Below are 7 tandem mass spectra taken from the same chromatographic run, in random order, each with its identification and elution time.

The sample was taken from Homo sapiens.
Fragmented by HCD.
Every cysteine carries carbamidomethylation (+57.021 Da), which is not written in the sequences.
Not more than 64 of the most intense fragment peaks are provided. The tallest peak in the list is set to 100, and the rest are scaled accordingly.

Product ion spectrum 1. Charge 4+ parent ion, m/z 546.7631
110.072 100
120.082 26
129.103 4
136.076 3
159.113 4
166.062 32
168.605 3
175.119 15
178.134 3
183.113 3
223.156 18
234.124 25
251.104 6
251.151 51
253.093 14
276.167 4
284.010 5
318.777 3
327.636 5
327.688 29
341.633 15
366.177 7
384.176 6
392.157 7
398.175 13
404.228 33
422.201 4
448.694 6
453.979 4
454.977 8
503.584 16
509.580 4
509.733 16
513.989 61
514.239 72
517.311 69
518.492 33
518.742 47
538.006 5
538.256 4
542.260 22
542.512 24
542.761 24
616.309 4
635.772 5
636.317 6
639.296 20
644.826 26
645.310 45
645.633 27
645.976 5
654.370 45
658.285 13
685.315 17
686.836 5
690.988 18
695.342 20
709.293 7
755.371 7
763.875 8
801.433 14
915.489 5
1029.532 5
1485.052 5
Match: IHDYEHTGTTNNFHIQTR [confident, 99%]
Assigned peaks: {"110.072": "immonium H", "120.082": "immonium F", "136.076": "immonium Y", "175.119": "y1", "223.156": "a2", "251.151": "b2", "253.093": "internal-HD", "276.167": "y2", "327.688": "y5(2+)", "366.177": "b3", "398.175": "b6(2+)", "404.228": "y3", "448.694": "b7(2+)", "509.580": "y13(3+)", "517.311": "y4", "518.492": "y17(4+)", "518.742": "y17(4+) isotope", "542.260": "parent-18(4+)", "542.512": "parent-17(4+)", "542.761": "parent-17(4+) isotope", "616.309": "y10(2+)", "636.317": "y11-17(2+)", "644.826": "y11(2+)", "645.310": "y16(3+)", "654.370": "y5", "658.285": "b5", "686.836": "y12-17(2+)", "690.988": "y17(3+)", "695.342": "y12(2+)", "755.371": "y13-17(2+)", "763.875": "y13(2+)", "801.433": "y6", "915.489": "y7", "1029.532": "y8"}
tR = 34.3 min

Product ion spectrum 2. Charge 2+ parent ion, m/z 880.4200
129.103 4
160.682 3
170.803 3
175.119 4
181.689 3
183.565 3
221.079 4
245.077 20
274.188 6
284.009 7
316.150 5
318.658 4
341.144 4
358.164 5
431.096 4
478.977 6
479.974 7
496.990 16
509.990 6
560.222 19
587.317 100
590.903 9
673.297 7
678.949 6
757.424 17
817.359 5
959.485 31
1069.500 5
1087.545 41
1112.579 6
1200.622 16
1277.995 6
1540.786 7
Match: DELSDIQSDAVPSEVR [confident, 99%]
Assigned peaks: {"175.119": "y1", "245.077": "b2", "274.188": "y2", "316.150": "internal-LSD", "358.164": "b3", "560.222": "b5", "587.317": "y5", "757.424": "y7", "959.485": "y9", "1087.545": "y10", "1200.622": "y11"}
tR = 44.1 min

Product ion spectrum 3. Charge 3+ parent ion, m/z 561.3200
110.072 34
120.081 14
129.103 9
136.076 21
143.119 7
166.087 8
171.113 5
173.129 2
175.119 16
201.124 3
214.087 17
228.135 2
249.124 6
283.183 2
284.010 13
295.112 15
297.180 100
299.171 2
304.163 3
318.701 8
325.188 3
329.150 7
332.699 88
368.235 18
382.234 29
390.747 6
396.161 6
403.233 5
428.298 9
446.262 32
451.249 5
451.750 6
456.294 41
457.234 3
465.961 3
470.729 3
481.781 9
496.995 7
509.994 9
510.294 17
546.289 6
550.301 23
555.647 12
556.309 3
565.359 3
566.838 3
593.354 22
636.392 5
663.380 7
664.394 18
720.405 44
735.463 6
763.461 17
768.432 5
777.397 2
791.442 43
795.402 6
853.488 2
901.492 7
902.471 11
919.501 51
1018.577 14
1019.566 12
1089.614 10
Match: RSIVHAVQAGIFVER [fairly confident, 90%]
Assigned peaks: {"110.072": "immonium H", "120.081": "immonium F", "143.119": "internal-AV-28", "171.113": "internal-AV", "173.129": "internal-SI-28", "175.119": "y1", "201.124": "internal-SI", "228.135": "internal-VQ", "297.180": "b5(2+)", "299.171": "internal-AVQ", "304.163": "y2", "332.699": "b6(2+)", "382.234": "b7(2+)", "403.233": "y3", "428.298": "a4", "446.262": "b8(2+)", "451.249": "y8-18(2+)", "451.750": "y8-18(2+) isotope", "456.294": "b4", "481.781": "b9(2+)", "510.294": "b10(2+)", "550.301": "y4", "555.647": "parent-17(3+)", "565.359": "a5", "566.838": "b11(2+)", "593.354": "b5", "636.392": "a6", "663.380": "y5", "664.394": "b6", "720.405": "y6", "735.463": "a7", "763.461": "b7", "791.442": "y7", "901.492": "y8-18", "902.471": "y8-17", "919.501": "y8", "1018.577": "y9", "1019.566": "b10", "1089.614": "y10"}
tR = 42.6 min

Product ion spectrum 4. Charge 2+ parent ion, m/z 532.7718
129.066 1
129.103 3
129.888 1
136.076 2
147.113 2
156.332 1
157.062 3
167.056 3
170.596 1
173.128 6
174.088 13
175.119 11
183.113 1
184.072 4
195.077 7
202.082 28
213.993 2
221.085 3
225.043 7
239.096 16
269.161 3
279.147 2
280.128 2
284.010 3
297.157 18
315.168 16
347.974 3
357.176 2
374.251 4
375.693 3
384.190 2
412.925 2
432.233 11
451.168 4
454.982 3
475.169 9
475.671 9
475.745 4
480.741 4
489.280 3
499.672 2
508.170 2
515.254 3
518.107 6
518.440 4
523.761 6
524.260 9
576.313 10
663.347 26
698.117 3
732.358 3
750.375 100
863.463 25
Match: NSISSSDAKR [confident, 99%]
Assigned peaks: {"174.088": "a2", "175.119": "y1", "184.072": "b2-18", "202.082": "b2", "297.157": "b3-18", "315.168": "b3", "374.251": "y3", "375.693": "y7(2+)", "384.190": "b4-18", "432.233": "y8(2+)", "475.745": "y9(2+)", "489.280": "y4", "523.761": "parent-18(2+)", "524.260": "parent-17(2+)", "576.313": "y5", "663.347": "y6", "732.358": "y7-18", "750.375": "y7", "863.463": "y8"}
tR = 29.7 min

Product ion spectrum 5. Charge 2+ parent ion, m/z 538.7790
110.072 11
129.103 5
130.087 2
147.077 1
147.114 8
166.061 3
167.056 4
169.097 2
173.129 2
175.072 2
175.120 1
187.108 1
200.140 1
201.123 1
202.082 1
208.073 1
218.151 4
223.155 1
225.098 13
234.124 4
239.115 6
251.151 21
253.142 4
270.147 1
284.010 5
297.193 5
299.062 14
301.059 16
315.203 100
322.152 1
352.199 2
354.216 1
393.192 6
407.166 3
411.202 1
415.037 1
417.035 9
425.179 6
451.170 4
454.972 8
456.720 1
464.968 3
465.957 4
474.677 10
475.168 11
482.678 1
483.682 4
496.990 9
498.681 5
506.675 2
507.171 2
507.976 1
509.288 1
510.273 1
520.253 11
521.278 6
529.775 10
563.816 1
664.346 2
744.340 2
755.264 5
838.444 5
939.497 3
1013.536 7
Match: HTADISHPAK [confident, 99%]
Assigned peaks: {"110.072": "immonium H", "129.103": "y1-18", "130.087": "y1-17", "147.114": "y1", "169.097": "internal-PA", "200.140": "y2-18", "201.123": "y2-17", "218.151": "y2", "225.098": "internal-SH", "239.115": "b2", "297.193": "y3-18", "315.203": "y3", "322.152": "internal-SHP", "393.192": "internal-SHPA", "407.166": "b4-18", "425.179": "b4", "456.720": "b9-18(2+)", "520.253": "b5-18", "529.775": "parent-18(2+)", "744.340": "b7-18", "838.444": "y8", "939.497": "y9"}
tR = 30.5 min

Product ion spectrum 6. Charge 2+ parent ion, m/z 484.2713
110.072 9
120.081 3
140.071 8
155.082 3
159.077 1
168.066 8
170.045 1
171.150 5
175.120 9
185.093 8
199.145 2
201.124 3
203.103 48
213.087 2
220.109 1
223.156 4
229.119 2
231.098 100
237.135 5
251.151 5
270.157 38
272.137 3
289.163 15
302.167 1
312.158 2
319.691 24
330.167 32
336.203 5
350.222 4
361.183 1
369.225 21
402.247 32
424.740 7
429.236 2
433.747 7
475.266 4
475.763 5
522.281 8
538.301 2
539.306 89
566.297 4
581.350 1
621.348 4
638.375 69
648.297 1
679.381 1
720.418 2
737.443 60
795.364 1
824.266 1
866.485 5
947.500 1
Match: TEVVHINR [confident, 99%]
Assigned peaks: {"110.072": "immonium H", "171.150": "internal-VV-28", "175.120": "y1", "199.145": "internal-VV", "201.124": "internal-EV-28", "203.103": "a2", "213.087": "b2-18", "223.156": "internal-HI-28", "229.119": "internal-EV", "231.098": "b2", "237.135": "internal-VH", "251.151": "internal-HI", "270.157": "y4(2+)", "272.137": "y2-17", "289.163": "y2", "312.158": "b3-18", "319.691": "y5(2+)", "330.167": "b3", "336.203": "internal-VVH", "350.222": "internal-VHI", "369.225": "y6(2+)", "402.247": "y3", "424.740": "y7-18(2+)", "429.236": "b4", "433.747": "y7(2+)", "475.266": "parent-18(2+)", "475.763": "parent-17(2+)", "522.281": "y4-17", "538.301": "a5", "539.306": "y4", "566.297": "b5", "621.348": "y5-17", "638.375": "y5", "679.381": "b6", "720.418": "y6-17", "737.443": "y6", "866.485": "y7"}
tR = 42.8 min

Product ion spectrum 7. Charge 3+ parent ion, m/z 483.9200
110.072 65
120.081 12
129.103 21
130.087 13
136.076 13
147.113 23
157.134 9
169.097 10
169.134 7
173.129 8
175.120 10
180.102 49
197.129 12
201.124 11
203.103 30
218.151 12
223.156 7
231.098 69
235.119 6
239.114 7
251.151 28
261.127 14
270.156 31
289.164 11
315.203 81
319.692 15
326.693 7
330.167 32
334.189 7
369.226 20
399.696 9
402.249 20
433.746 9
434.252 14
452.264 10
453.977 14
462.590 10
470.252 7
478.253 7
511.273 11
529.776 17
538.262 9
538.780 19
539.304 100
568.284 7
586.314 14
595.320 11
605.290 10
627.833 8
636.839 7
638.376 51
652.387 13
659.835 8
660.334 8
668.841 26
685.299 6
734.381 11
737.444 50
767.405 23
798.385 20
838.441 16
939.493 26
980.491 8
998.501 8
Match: LM[Oxidation]LHTADISHPAK [fairly confident, 90%]
Assigned peaks: {"110.072": "immonium H", "129.103": "y1-18", "130.087": "y1-17", "147.113": "y1", "169.097": "internal-PA", "197.129": "b2-64", "201.124": "y2-17", "218.151": "y2", "223.156": "internal-LH-28", "235.119": "internal-HP", "239.114": "internal-HT", "251.151": "internal-LH", "261.127": "b2", "315.203": "y3", "326.693": "y6(2+)", "399.696": "b7(2+)", "434.252": "y4-18", "452.264": "y4", "462.590": "parent-64(3+)", "470.252": "y9(2+)", "478.253": "parent-17(3+)", "511.273": "b4", "529.776": "y10-18(2+)", "538.780": "y10(2+)", "568.284": "b10(2+)", "586.314": "y11-18(2+)", "595.320": "y11(2+)", "636.839": "y12-64(2+)", "652.387": "y6", "659.835": "y12-18(2+)", "660.334": "y12-17(2+)", "668.841": "y12(2+)", "734.381": "b7-64", "767.405": "y7", "798.385": "b7", "838.441": "y8", "939.493": "y9", "980.491": "b9-18", "998.501": "b9"}
tR = 40.6 min